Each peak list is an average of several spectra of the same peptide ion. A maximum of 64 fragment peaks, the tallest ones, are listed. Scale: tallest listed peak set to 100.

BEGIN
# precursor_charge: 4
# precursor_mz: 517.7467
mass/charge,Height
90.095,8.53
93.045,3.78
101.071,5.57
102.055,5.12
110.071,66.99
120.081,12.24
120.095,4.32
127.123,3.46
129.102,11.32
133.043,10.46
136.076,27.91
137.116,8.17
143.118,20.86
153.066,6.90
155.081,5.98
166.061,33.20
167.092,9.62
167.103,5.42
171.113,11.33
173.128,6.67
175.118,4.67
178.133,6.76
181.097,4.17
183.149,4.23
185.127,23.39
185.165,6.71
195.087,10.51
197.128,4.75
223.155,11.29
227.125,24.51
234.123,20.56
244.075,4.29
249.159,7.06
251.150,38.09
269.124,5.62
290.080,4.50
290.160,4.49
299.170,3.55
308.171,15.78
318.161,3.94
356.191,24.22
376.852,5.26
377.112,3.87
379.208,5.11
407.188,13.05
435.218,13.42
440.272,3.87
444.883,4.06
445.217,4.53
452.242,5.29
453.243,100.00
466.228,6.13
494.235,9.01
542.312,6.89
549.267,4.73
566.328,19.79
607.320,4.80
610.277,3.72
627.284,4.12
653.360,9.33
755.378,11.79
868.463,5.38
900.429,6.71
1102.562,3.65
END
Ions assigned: 453.243 is y4 | 110.071 is Imm-H | 251.150 is b2 | 227.125 is y4^2 | 356.191 is y3 | 185.127 is y1 | 143.118 is int(GL-CO) | 566.328 is y5 | 308.171 is b3 | 171.113 is int(GL) | 223.155 is a2 | 195.087 is int(HG) | 167.092 is int(HG-CO) | 653.360 is y6 | 155.081 is int(PG) | 269.124 is int(PGN) | 101.071 is Imm-Q | 102.055 is Imm-E | 379.208 is int(HGLA) | 607.320 is b6 | 290.080 is int(ADC) | 290.160 is b3-H2O | 299.170 is y2
Plausible peptides: {"IHGLADCMQGEM(+15.99)ISLPGNR(+10.01)": "55%", "IHGLADCM(+15.99)QGEMISLPGNR(+10.01)": "40%"}
Protein match: ATP synthase subunit alpha (atpA, P0ABB0) | Protein positions: 41-59 | Species: Escherichia coli

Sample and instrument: organism=Escherichia coli. Fragmented using HCD.